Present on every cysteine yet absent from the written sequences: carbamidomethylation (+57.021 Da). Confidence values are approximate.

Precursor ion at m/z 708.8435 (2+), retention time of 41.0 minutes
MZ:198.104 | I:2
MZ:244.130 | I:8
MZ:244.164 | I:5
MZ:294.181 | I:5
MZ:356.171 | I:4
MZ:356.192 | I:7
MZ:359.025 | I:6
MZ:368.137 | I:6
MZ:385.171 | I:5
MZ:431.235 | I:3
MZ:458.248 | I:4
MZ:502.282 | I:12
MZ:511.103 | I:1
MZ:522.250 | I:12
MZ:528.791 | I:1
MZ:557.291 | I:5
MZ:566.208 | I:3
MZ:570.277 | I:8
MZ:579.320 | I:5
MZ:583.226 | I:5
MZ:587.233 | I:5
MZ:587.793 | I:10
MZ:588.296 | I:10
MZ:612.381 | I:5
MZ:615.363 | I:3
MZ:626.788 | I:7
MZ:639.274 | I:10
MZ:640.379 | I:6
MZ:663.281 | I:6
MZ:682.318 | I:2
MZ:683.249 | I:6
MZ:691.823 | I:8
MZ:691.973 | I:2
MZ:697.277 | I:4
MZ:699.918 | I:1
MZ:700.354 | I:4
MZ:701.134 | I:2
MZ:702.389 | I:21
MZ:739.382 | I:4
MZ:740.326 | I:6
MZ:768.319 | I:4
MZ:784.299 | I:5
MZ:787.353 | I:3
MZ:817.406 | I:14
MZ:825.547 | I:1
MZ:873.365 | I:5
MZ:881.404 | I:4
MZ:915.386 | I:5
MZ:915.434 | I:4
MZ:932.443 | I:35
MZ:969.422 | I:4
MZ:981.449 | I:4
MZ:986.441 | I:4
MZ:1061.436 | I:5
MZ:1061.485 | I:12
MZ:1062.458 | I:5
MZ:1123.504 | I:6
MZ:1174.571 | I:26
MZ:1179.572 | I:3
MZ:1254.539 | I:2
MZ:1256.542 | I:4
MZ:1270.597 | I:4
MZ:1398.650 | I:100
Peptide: QNLEDDSLAHFK, 99%
Calculated monoisotopic mass: 1415.6681 Da; Precursor mass error: +3.1 ppm; Intensity explained: 44%; Bond coverage: 9 of 11; Source protein: Cytochrome P450 (Fjoh_1643, A5FJE6); Residues: 333-344; Order taken from the database: Q1-N2, F11-K12
Matched peaks:
| m/z | ion |
|---|---|
| 294.181 | y2 +FK |
| 431.235 | y3 +H |
| 502.282 | y4 +A |
| 615.363 | y5 +L |
| 702.389 | y6 +S |
| 817.406 | y7 +D |
| 932.443 | y8 +D |
| 1061.485 | y9 +E |
| 1174.571 | y10 +L |
| 587.793 | y10++ |
| 356.192 | b3 +QNL |
| 986.441 | b9 |
| 1123.504 | b10 +H |
| 915.434 | y8-NH3 |
| 522.250 | y9-H2O++ |
| 1270.597 | y11-H2O |
| 583.226 | b5-NH3 |
| 697.277 | b6-H2O |
| 784.299 | b7-H2O |
| 969.422 | b9-NH3 |
| 626.788 | b11-H2O++ |
| 356.171 | internal AHF |
| 588.296 | y10++ isotope |

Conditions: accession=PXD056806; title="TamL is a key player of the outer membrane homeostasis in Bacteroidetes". Sample species: Flavobacterium johnsoniae. Conditions of this sample: medium: CYE medium. Digested with trypsin. The mass spectrometer was timsTOF Pro.